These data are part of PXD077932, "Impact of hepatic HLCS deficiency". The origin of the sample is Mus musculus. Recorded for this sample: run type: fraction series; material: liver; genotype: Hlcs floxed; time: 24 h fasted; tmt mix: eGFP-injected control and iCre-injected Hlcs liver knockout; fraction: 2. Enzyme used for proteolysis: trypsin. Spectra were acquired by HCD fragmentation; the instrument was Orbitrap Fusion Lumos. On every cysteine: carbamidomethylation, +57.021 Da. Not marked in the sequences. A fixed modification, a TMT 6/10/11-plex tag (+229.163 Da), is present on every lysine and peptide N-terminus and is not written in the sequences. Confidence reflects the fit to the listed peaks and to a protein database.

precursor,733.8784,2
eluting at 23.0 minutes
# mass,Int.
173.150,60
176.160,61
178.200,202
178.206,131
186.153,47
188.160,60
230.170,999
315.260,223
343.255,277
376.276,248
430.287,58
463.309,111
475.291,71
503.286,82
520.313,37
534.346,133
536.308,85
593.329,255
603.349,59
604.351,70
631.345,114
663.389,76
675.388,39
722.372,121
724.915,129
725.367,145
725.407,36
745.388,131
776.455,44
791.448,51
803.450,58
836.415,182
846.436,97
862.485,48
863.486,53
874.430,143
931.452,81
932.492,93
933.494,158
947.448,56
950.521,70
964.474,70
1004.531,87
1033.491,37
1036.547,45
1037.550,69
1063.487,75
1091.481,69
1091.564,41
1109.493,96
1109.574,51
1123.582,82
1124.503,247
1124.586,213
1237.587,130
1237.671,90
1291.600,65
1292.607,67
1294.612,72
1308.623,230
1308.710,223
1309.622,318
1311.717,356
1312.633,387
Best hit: LCQNEGCK - 0.99
Molecular formula: C54[13C]8H105N15[15N]2O19S2; Calculated monoisotopic mass: 1465.7423 Da; Matched intensity: 46%; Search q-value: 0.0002; From protein: Microsomal triglyceride transfer protein large subunit (Mttp, O08601); Species: Mus musculus; Precursor neutral mass: 1465.742 Da; Residues whose order the peaks leave open: none
Fragment annotation:
mz,ion
376.28,y1
536.31,y2
593.33,y3
722.37,y4
836.42,y5
964.47,y6
1124.50,y7
343.26,b1
503.29,b2
631.35,b3
745.39,b4
874.43,b5
931.45,b6
1091.48,b7
947.45,y6-NH3
315.26,a1
475.29,a2
603.35,a3
846.44,a5
1063.49,a7
725.37,prec-NH3++
230.17,tag ion